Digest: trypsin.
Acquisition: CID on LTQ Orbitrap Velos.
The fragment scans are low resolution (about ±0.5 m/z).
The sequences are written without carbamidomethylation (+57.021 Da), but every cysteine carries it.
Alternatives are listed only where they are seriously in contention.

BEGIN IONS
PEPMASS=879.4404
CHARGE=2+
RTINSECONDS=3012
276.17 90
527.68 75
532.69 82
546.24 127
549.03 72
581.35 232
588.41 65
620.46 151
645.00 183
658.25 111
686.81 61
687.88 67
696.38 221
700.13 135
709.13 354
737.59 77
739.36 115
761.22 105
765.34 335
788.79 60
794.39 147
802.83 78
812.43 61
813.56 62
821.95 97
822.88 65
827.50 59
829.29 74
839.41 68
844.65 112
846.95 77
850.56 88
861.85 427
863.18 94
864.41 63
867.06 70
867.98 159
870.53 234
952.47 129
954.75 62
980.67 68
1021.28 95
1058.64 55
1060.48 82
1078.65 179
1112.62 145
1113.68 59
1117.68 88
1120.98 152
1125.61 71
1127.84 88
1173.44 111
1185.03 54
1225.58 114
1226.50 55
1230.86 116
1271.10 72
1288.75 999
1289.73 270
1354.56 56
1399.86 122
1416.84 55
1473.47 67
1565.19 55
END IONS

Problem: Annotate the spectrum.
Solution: 276.17 is y2+; 620.46 is y5+; 1021.28 is y9+; 1078.65 is y10+; 1288.75 is y12+; 645.00 is y12++; 1416.84 is y13+; 709.13 is y13++; 765.34 is y14++; 821.95 is y15++; 737.59 is b7+; 794.39 is b8+; 952.47 is b10+; 1225.58 is b12+; 1354.56 is b13+; 1060.48 is y10-H2O+; 870.53 is precursor-H2O++; 1226.50 is b12+ isotope; 1289.73 is y12+ isotope

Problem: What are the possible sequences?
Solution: DLLQPLGGSAWSEQEK (0.99)

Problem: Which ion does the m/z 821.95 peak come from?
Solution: That peak, m/z 821.95, is y15++: the last 15 residues (LLQPLGGSAWSEQEK), charge 2+.

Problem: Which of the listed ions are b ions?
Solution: b7, b8, b10, b12 and b13.

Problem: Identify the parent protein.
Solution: Uncharacterized protein (BN1723_002908, A0A0G4LLA6), residues 50 to 65; number of other genes with the same peptide: 3.

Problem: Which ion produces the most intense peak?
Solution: m/z 1288.75 is assigned as y12+, that is, the last 12 residues (PLGGSAWSEQEK), charge 1+.